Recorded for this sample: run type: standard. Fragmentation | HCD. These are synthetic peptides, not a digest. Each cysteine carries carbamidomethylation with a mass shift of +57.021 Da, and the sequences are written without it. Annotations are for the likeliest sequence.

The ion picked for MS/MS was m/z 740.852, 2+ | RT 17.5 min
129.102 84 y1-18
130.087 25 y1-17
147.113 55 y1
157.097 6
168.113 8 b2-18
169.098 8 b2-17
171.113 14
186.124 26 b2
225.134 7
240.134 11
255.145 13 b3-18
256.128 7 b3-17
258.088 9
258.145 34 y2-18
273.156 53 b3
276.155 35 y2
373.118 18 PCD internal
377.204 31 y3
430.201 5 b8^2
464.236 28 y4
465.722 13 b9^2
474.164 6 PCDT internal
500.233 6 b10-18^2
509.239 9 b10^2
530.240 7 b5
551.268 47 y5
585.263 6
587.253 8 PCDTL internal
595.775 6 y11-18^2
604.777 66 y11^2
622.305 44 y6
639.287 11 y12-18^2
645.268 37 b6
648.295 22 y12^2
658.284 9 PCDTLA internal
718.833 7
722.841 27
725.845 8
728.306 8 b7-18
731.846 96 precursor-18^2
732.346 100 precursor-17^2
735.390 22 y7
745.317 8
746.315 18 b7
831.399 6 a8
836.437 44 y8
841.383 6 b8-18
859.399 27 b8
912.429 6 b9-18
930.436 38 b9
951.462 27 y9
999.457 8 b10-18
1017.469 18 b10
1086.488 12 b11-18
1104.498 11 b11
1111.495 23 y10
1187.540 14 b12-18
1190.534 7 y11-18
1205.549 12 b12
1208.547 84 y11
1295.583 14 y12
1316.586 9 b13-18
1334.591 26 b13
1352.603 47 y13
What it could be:
#1 KGSPCDTLASSTEK, 99%
Mods: only the fixed ones | Monoisotopic mass: 1479.6875 Da | Bonds covered: 13 of 13 | Observed mass: 1479.689 Da | Order not shown by the fragments: none